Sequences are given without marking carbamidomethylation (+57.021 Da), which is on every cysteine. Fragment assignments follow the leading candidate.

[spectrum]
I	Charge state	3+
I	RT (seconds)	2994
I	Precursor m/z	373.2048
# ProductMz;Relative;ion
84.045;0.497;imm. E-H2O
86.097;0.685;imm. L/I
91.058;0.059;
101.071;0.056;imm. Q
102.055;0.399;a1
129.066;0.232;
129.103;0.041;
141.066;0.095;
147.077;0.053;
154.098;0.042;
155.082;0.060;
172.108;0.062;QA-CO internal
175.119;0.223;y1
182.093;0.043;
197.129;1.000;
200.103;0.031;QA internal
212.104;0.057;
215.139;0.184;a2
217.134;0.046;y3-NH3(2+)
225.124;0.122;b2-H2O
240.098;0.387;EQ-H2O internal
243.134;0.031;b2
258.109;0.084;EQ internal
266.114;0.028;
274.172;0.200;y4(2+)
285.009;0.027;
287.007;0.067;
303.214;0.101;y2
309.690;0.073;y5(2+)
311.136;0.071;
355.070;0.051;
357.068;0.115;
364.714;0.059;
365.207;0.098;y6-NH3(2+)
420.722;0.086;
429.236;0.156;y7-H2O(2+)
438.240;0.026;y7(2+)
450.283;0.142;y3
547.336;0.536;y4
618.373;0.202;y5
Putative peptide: ELEQAPFKR
ID confidence: 0.99
Theoretical neutral mass: 1116.5928 Da | Precursor error: -0.2 ppm | Backbone bonds with an ion: 6 of 8 | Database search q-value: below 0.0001 | Neutral mass: 1116.593 Da | Order not fixed by the main ion series: E1-L2, E3-Q4

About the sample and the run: Organisms in this study: Leishmania tarentolae and Trypanosoma cruzi cruzi. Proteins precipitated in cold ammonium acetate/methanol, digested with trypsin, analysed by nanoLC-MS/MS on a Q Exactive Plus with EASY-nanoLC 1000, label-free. For digestion, trypsin was used.